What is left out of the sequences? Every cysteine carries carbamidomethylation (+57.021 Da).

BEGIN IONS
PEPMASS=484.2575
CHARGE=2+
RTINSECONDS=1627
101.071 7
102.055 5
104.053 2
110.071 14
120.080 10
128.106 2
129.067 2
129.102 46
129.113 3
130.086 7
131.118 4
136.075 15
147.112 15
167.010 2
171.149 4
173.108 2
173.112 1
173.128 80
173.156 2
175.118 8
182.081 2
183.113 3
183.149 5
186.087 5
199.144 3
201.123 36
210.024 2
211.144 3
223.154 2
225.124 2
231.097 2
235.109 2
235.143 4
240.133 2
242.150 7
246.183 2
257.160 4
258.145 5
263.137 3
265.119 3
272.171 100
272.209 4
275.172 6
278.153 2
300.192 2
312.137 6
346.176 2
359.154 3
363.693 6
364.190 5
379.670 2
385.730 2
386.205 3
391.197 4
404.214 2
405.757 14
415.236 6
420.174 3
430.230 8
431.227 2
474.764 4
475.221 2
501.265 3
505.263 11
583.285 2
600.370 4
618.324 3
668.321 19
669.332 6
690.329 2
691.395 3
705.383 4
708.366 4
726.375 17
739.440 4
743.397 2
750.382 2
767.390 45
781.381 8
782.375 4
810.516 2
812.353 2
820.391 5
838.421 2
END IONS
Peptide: TVVYTEQK
Conf.: confident
Elemental formula: C43H70N10O15
Mass error: -1.8 ppm
Backbone bonds with an ion: 6 of 7
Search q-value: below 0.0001
Precursor neutral mass: 966.500 Da
Residues the ladder does not order: T1-V2
Ion assignments: 147.112 y1, 275.172 y2, 404.214 y3, 505.263 y4, 668.321 y5, 767.390 y6, 201.123 b2, 300.192 b3, 129.102 y1-18, 130.086 y1-17, 257.160 y2-18, 258.145 y2-17, 386.205 y3-18, 183.113 b2-18, 173.128 a2, 359.154 int(TEQ), 101.071 imm Q, 102.055 imm E, 136.075 imm Y

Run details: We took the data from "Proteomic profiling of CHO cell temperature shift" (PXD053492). Taxon: Cricetulus griseus. Recorded for this sample: strain: CHO-K1 (monoclonal antibody producing); material: cells; medium: SFM-II; treatment: temperature shift to 31 °C. Protease used: trypsin. Peptides were fragmented with HCD and the spectra were recorded on Orbitrap Eclipse.